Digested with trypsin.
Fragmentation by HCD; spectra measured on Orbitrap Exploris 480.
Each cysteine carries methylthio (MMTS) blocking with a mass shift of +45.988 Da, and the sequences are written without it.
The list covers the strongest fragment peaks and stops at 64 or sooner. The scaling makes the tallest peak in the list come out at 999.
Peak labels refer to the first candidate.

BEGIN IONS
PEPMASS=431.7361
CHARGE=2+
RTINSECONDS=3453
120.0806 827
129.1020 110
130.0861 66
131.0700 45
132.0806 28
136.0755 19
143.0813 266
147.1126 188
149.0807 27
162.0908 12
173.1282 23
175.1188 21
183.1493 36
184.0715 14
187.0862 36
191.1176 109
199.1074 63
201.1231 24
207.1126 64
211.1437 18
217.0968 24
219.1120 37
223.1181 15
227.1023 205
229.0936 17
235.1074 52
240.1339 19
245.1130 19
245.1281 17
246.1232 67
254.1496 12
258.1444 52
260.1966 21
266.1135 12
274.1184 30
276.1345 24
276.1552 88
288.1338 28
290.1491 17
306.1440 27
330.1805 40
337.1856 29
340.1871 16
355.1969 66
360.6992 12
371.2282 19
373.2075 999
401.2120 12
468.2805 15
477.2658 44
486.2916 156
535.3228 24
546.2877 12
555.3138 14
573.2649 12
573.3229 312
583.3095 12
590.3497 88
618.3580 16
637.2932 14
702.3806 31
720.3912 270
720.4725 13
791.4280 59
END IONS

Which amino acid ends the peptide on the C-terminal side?
K, lysine.

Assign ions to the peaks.
y(1) at 147.1126, y(2) at 276.1552, y(3) at 373.2075, y(4) at 486.2916, y(5) at 573.3229, y(6) at 720.3912, y(6)(2+) at 360.6992, y(7) at 791.4280, b(2) at 143.0813, b(3) at 290.1491, y(1)-18 at 129.1020, y(1)-17 at 130.0861, y(2)-18 at 258.1444, y(3)-18 at 355.1969, y(4)-18 at 468.2805, y(5)-18 at 555.3138, y(6)-18 at 702.3806, internal SL-28 at 173.1282, internal LP-28 at 183.1493, internal AF-28 at 191.1176, internal PE-28 at 199.1074, internal SL at 201.1231, internal FS-28 at 207.1126, internal LP at 211.1437, internal FS-18 at 217.0968, internal AF at 219.1120, internal PE at 227.1023, internal FS at 235.1074, internal AFS-18 at 288.1338, internal AFS at 306.1440, internal LPE at 340.1871, Imm-F at 120.0806

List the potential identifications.
AAFSLPEK
Assignment confidence: 0.99

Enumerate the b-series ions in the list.
b2 and b3.

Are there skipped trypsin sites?
Zero missed sites.

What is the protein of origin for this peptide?
C3H1-type domain-containing protein (AXG93_3943s1020, A0A176WE42), residues 943 to 950; it is shared, with other genes numbering 1.

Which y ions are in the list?
y1, y2, y3, y4, y5, y6 and y7.